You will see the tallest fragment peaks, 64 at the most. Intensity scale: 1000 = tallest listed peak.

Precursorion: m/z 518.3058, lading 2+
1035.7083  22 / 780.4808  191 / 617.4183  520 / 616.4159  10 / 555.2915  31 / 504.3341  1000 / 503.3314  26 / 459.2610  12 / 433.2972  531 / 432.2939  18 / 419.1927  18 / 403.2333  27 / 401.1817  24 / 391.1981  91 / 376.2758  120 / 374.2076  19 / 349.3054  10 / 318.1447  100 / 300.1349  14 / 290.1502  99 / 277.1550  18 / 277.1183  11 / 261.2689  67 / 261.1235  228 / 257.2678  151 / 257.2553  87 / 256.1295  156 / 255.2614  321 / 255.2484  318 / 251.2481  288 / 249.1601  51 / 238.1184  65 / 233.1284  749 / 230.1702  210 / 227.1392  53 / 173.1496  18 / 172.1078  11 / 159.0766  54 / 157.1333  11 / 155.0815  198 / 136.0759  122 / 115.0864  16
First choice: TGPYLAGK(tmt), 0.99
Theoretical neutral mass: 1034.5963 Da; Error: +0.7 ppm; Intensity explained: 73%; Bonds covered: 6 of 7; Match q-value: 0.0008; Organism: Cyprinodon variegatus; Measured neutral mass: 1034.597 Da; Residues whose order the peaks leave open: T1-G2
Matched peaks:
1035.7083  22 ? / 780.4808  191 y5 / 617.4183  520 y4 / 616.4159  10 ? / 555.2915  31 ? / 504.3341  1000 y3 / 503.3314  26 ? / 459.2610  12 ? / 433.2972  531 y2 / 432.2939  18 ? / 419.1927  18 b4 / 403.2333  27 ? / 401.1817  24 b4-H2O / 391.1981  91 a4 / 376.2758  120 y1 / 374.2076  19 internal PYL / 349.3054  10 ? / 318.1447  100 internal GPY / 300.1349  14 ? / 290.1502  99 ? / 277.1550  18 internal YL / 277.1183  11 ? / 261.2689  67 ? / 261.1235  228 internal PY / 257.2678  151 ? / 257.2553  87 ? / 256.1295  156 b3 / 255.2614  321 ? / 255.2484  318 ? / 251.2481  288 ? / 249.1601  51 internal YL-CO / 238.1184  65 b3-H2O / 233.1284  749 internal PY-CO / 230.1702  210 intact tag / 227.1392  53 ? / 173.1496  18 ? / 172.1078  11 ? / 159.0766  54 b2 / 157.1333  11 ? / 155.0815  198 internal GP / 136.0759  122 imm. Y / 115.0864  16 ?

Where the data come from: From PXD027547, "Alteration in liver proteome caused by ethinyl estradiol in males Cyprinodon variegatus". The sample was obtained from Cyprinodon variegatus. Conditions of this sample: run type: fraction series; material: liver; sex: male; TMT mix: 5 ethinyl estradiol 100 ng/L pools and 5 solvent control (DMSO) pools; time: 7 days exposure. The proteins underwent trypsin digestion. Analysis was carried out on LTQ Orbitrap Elite.